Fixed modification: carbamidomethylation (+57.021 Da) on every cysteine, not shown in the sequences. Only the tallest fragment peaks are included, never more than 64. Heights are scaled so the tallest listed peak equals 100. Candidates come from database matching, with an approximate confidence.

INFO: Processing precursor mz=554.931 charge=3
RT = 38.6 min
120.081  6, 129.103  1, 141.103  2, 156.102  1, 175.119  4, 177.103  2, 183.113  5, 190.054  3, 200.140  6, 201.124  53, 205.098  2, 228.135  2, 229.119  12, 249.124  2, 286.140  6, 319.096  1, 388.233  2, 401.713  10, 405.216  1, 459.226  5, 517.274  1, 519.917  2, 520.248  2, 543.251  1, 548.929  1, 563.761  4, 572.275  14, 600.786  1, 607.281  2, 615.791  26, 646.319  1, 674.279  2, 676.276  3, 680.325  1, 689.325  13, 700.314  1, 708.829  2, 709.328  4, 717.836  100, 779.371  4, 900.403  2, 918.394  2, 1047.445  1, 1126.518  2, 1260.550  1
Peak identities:
- 120.08: imm(F)
- 175.12: y1
- 177.10: internal GF-CO
- 201.12: a2
- 205.10: internal GF
- 229.12: b2
- 286.14: b3
- 388.23: y3
- 401.71: y6²⁺
- 405.22: internal LGFS
- 459.23: y7²⁺
- 517.27: y4
- 548.93: precursor-H2O³⁺
- 563.76: y9-NH3²⁺
- 572.28: y9²⁺
- 607.28: y10-NH3²⁺
- 615.79: y10²⁺
- 646.32: y5
- 680.33: y11-H2O²⁺
- 689.33: y11²⁺
- 708.83: y12-H2O²⁺
- 709.33: y12-NH3²⁺
- 717.84: y12²⁺
- 1126.52: y9-NH3
Candidate: N[+0.9840]LGFSPEDREENVR (prob. 99%)
Monoisotopic mass: 1661.7645 Da; Matched intensity: 86%; Cleavages seen: 10 of 13; Protein's organism: Homo sapiens; Precursor neutral mass: 1661.771 Da

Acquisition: Source organism: Homo sapiens. Peptides were produced with trypsin as the protease. The fragmentation method was HCD.